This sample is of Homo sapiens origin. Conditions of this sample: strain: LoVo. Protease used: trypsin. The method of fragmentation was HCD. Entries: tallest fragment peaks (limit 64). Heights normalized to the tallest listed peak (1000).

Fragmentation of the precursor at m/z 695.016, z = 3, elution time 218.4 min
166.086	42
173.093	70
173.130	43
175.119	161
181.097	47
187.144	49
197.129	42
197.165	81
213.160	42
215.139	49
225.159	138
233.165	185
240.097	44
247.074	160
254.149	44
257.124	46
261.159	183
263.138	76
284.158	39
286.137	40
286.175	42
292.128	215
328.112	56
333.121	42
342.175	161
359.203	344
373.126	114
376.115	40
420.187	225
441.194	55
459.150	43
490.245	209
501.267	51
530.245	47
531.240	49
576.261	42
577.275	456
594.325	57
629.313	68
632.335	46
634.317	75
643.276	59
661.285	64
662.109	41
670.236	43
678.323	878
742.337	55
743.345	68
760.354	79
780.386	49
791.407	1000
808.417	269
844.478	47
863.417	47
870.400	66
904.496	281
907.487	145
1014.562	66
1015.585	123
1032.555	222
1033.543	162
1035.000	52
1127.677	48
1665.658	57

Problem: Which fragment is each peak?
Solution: 175.119 y1, 187.144 int(TL-CO), 197.129 int(TL-H2O), 215.139 int(TL), 247.074 b2, 257.124 int(QQ), 263.138 int(VY), 286.175 int(TLA), 292.128 int(YQ), 342.175 y3-NH3, 359.203 y3, 376.115 b3, 420.187 int(YQQ), 459.150 b4-H2O, 490.245 y4, 577.275 y5, 643.276 b6-H2O, 661.285 b6, 678.323 y6, 742.337 b7-H2O, 760.354 b7, 791.407 y7, 904.496 y8, 1032.555 y9

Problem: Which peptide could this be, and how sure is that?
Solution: MDQ[Deamidated]TLAVYQQILTSMPSR (high, 90%)